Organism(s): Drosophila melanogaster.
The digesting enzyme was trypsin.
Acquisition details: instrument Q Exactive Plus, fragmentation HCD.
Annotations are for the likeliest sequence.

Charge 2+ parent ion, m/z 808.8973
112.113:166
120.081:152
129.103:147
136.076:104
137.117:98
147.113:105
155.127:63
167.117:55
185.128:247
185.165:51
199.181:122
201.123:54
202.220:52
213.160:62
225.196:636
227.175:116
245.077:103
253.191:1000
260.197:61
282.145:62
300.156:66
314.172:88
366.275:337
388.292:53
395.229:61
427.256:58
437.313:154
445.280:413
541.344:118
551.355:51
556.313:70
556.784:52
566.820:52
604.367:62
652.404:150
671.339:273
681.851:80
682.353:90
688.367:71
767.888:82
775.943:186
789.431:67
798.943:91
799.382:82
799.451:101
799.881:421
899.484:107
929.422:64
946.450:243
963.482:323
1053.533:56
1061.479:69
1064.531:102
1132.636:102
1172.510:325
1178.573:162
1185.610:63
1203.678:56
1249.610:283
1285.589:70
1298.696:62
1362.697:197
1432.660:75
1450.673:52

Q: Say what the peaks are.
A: y3 at 445.280, b9 at 1172.510, b5 at 671.339, y1 at 185.128, y7 at 946.450, imm. F at 120.081, b11 at 1432.660, y5 at 688.367, b4 at 556.313, b10 at 1285.589, y8 at 1061.479, b7 at 929.422, y1-H2O at 167.117, y11 at 1450.673

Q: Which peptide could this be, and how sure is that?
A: R(+10)LFEDEEQDLFR(+10) (confidence 0.99)

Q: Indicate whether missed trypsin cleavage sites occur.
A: Count: 0.